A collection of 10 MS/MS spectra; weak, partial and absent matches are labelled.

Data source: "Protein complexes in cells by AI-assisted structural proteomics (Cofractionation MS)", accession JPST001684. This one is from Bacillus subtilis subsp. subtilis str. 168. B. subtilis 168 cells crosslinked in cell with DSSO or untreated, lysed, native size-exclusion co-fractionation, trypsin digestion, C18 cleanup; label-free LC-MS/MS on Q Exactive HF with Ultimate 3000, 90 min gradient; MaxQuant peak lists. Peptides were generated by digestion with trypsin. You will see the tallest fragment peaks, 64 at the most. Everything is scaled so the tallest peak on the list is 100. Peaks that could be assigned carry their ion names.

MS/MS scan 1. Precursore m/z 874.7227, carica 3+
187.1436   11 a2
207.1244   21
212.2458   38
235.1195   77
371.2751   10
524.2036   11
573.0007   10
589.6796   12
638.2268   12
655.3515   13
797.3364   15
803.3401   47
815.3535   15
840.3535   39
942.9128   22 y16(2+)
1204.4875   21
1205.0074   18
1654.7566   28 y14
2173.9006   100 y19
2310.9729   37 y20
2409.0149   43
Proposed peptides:
1. LTPHSSDDDDSSYRGREEVEEAK | low

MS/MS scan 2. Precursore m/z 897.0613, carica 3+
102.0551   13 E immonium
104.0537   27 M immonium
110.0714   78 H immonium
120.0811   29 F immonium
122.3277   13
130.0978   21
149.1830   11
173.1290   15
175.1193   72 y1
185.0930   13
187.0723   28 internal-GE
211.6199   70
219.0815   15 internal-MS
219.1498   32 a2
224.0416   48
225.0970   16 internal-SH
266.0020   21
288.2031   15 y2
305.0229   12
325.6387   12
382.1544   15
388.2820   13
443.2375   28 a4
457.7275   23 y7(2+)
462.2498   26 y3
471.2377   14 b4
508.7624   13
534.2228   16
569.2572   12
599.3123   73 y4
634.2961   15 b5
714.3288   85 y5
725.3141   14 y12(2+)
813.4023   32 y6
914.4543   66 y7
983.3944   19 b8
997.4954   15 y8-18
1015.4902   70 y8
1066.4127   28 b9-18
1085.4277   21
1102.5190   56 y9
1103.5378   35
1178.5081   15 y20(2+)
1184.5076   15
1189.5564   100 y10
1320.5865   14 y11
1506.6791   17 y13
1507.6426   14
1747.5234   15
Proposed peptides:
1. VFSHYDSM[+15.9949]TVGEMSSTTVDHC[+71.0371]IR | fairly high

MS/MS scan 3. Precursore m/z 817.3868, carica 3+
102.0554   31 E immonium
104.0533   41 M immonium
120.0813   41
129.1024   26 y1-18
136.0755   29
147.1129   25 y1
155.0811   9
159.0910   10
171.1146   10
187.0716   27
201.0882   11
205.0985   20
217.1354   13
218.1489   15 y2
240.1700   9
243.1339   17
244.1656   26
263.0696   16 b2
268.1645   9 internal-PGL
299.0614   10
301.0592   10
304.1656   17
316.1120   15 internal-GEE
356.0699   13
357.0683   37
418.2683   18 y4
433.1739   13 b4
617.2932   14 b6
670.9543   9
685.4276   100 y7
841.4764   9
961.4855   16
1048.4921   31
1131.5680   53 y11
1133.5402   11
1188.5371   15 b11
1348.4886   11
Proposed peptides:
1. DM(+15.99)GIALEEAELMGEEMPGLSLAK | fairly high

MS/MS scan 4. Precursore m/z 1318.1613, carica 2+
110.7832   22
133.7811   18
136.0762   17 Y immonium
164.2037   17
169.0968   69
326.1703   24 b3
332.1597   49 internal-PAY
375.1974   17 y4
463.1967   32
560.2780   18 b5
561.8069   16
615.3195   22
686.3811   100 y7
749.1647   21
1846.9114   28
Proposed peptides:
1. DLPAYMVPAVFIQM(+15.99)DELPLTGNGK | low
2. DLPAYM(+15.99)VPAVFIQMDELPLTGNGK | very low
The doubt is over which residue is modified.

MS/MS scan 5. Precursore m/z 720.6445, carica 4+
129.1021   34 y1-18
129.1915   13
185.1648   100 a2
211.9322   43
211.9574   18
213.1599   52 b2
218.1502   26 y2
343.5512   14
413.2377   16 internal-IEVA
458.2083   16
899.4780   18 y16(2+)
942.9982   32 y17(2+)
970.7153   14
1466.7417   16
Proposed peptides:
1. VIEVAPSVSLSPELRDQIC[+71.0371]EAAVALAK | low

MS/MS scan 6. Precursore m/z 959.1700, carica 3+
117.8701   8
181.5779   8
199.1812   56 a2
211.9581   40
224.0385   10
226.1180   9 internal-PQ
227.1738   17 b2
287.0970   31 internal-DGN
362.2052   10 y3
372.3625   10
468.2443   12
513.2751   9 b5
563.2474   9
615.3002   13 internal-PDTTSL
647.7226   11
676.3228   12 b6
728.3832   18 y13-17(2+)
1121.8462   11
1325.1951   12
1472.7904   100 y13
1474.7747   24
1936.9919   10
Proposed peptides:
1. LLDGNYPDTTSLIPQDSKTEIIVNTK | low

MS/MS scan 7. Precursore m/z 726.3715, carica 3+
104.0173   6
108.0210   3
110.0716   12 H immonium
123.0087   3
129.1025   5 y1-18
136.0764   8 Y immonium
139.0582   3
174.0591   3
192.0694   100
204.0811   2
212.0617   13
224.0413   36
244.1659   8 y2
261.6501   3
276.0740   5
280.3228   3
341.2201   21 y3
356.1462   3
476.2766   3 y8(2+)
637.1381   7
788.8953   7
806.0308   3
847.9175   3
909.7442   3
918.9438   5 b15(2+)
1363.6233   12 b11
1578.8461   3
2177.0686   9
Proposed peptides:
1. RIC[+71.0371]SVC[+71.0371]GTTYHLVFNPPK | low

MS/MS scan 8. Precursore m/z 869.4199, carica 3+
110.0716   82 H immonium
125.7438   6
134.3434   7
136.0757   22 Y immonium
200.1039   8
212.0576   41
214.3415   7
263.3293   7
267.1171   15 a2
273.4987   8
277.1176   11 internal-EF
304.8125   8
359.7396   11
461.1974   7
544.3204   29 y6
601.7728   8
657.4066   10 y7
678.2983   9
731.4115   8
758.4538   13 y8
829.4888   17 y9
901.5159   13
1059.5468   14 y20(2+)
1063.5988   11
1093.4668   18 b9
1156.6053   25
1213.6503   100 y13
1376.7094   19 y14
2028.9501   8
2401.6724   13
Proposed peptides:
1. MYGHTEFINHYGPTEATIGAIAGR | fairly high

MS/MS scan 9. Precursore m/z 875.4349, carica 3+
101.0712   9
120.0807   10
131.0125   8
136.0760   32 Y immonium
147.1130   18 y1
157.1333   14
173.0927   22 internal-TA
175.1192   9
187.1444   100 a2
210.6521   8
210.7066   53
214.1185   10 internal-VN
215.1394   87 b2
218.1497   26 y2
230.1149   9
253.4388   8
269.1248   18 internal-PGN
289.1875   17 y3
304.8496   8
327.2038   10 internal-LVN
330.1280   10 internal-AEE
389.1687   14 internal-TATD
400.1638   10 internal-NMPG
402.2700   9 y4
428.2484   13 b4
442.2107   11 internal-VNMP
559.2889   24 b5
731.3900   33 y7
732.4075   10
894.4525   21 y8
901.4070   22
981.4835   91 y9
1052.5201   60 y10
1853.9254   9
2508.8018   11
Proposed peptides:
1. TLVNMPGNMLTATDLASYAEELAAK | fairly high

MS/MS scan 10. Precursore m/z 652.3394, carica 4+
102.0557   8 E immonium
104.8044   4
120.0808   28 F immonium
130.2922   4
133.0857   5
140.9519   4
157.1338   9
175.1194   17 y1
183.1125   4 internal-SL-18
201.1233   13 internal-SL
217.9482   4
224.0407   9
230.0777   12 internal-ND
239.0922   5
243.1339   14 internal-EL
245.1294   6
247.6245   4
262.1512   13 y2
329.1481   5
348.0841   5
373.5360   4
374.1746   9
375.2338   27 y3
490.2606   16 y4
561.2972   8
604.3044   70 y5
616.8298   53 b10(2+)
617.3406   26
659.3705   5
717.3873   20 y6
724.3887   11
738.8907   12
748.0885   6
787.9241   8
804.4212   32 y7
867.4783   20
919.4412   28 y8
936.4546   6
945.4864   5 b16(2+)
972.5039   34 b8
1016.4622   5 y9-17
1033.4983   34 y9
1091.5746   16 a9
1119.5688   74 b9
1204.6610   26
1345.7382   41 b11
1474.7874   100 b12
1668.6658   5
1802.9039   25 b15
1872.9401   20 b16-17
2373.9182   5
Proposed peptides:
1. RRGELVSC[+71.0371]FLLEVNDSLNDISR | fairly high